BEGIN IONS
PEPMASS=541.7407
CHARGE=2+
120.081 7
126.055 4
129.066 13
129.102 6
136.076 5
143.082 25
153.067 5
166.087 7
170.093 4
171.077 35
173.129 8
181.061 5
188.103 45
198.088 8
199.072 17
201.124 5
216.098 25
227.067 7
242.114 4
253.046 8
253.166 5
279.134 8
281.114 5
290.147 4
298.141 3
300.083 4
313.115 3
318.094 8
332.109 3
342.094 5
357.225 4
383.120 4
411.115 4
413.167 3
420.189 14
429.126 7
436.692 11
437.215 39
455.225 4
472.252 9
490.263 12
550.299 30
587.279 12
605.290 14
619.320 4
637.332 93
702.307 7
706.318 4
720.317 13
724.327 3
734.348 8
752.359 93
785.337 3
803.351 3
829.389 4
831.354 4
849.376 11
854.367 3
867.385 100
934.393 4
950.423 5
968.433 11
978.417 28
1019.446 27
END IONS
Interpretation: NTDDSIRDF
Conf.: 0.99
PTMs: none
Formula: C44H67N13O19
Matched intensity: 65%
Bonds covered: 8 of 8
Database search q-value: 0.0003
Measured neutral mass: 1081.467 Da
Explained peaks: 120.08 imm(F), 166.09 y1, 173.13 SI-CO internal, 188.10 a2, 198.09 b2-H2O, 199.07 b2-NH3, 201.12 SI internal, 216.10 b2, 281.11 y2, 300.08 DDS-H2O internal, 313.12 b3-H2O, 318.09 DDS internal, 332.11 TDD internal, 357.23 SIR internal, 420.19 y3-NH3, 429.13 b4-NH3, 437.22 y3, 472.25 DSIR internal, 550.30 y4, 619.32 y5-H2O, 637.33 y5, 734.35 y6-H2O, 752.36 y6, 785.34 b7-NH3, 849.38 y7-H2O, 867.39 y7, 950.42 y8-H2O, 968.43 y8

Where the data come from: Material from Caenorhabditis elegans was analysed. Protease for the digest: chymotrypsin.